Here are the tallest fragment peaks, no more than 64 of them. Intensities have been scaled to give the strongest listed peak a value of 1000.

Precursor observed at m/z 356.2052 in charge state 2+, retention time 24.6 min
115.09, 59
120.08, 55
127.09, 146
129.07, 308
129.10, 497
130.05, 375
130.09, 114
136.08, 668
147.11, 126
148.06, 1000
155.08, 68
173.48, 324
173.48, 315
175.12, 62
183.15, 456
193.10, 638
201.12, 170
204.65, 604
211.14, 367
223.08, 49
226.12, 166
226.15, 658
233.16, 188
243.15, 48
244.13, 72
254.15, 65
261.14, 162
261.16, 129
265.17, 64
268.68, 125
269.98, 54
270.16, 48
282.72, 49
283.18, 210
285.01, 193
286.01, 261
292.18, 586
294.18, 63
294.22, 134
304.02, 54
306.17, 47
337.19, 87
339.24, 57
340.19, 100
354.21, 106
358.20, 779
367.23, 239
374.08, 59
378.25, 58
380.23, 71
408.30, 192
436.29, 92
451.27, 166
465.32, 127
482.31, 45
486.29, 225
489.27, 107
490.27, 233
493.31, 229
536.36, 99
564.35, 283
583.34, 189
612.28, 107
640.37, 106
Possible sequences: {"AGPKPLE": 0.99}
Theoretical neutral mass: 710.3963 Da
Matched intensity: 38%
Bond coverage: 6 of 6
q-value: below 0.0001
Source protein: Plastid lipid-associated protein/fibrillin conserved domain-containing protein (CHLRE_03g189300v5, A8IRT4)
Species: Chlamydomonas reinhardtii
Observed mass: 710.396 Da
Annotation:
m/z 129.07: b2
m/z 130.05: y1-H2O
m/z 148.06: y1
m/z 226.12: b3
m/z 261.14: y2
m/z 283.18: internal GPK
m/z 292.18: y5++
m/z 337.19: b4-NH3
m/z 339.24: internal KPL
m/z 340.19: y3-H2O
m/z 354.21: b4
m/z 358.20: y3
m/z 380.23: internal GPKP
m/z 436.29: internal PKPL
m/z 451.27: b5
m/z 486.29: y4
m/z 536.36: a6
m/z 564.35: b6
m/z 583.34: y5
m/z 640.37: y6

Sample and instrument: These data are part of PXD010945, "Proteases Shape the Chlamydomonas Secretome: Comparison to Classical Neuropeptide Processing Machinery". The material is from Chlamydomonas reinhardtii. Sample conditions: material: soluble secretome of mating gametes; extract: SDS-PAGE gel slice, tryptic digest. Proteolytic enzyme: trypsin. The measurements used Orbitrap Fusion as the mass spectrometer and HCD for fragmentation.